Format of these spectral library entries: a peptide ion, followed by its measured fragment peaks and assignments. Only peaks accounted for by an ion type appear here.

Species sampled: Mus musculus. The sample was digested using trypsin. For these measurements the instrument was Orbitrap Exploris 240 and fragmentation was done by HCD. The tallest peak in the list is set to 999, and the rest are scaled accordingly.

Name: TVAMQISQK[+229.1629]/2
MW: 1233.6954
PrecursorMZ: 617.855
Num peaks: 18
173.128 489 a2
175.090 123 int. AM-CO
201.123 433 b2
203.085 99 int. AM
230.170 307 intact tag
260.106 143 int. MQ
272.160 412 b3
331.143 125 int. AMQ
376.275 370 y1
407.753 48 y5-H2O 2+
487.307 59 y2-NH3
504.334 205 y2
591.366 999 y3
704.449 539 y4
815.481 136 y5-NH3
832.508 209 y5
963.548 88 y6
1034.586 103 y7
P(correct): 99%

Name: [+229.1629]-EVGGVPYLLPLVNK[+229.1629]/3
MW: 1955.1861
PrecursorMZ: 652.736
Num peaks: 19
136.076 346 imm Y
183.149 315 int. LP-CO
211.144 220 int. LP
230.170 274 intact tag
233.128 150 int. PY-CO
261.123 160 int. PY
374.207 76 int. PYL
376.275 394 y1
400.265 114 y5 2+
490.318 375 y2
572.324 265 b4
589.387 423 y3
643.397 187 a5
671.392 999 b5
702.469 160 y4
799.523 594 y5
903.513 104 a7
931.508 463 b7
1044.591 143 b8
P(correct): 99%

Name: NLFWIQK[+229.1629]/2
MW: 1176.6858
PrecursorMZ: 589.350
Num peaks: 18
120.081 999 imm F
159.091 220 imm W
200.139 774 a2
228.134 385 b2
230.170 597 intact tag
306.159 124 int. FW-CO
334.154 176 int. FW
357.192 66 b3-H2O
358.176 60 b3-NH3
375.202 462 b3
376.275 637 y1
486.325 72 y2-H2O
487.306 218 y2-NH3
504.333 868 y2
561.280 48 b4
617.417 783 y3
803.496 381 y4
950.564 125 y5
P(correct): 99%

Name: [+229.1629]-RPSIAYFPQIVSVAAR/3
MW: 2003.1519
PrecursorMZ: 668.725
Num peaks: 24
120.081 999 imm F
136.075 484 imm Y
175.119 284 y1
226.118 311 int. PQ
230.170 235 intact tag
339.202 119 int. PQI
377.741 290 b5 2+
459.273 464 b6 2+
470.781 109 y9 2+
503.293 320 y5
532.807 326 b7 2+
602.361 555 y6
645.363 322 b9 2+
715.445 473 y7
737.448 138 b5-NH3
754.476 226 b5
826.477 139 y8-NH3
843.503 330 y8
889.544 300 a6
917.539 420 b6
940.556 878 y9
1036.613 438 a7
1064.607 221 b7
1087.623 106 y10
P(correct): 99%

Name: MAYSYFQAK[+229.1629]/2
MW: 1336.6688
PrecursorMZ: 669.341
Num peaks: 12
120.081 133 imm F
136.076 974 imm Y
175.090 206 a2
203.085 278 b2
230.170 759 intact tag
376.275 999 y1
447.313 545 y2
558.344 130 y3-NH3
575.371 375 y3
722.439 501 y4
885.503 193 y5
972.534 192 y6
P(correct): 99%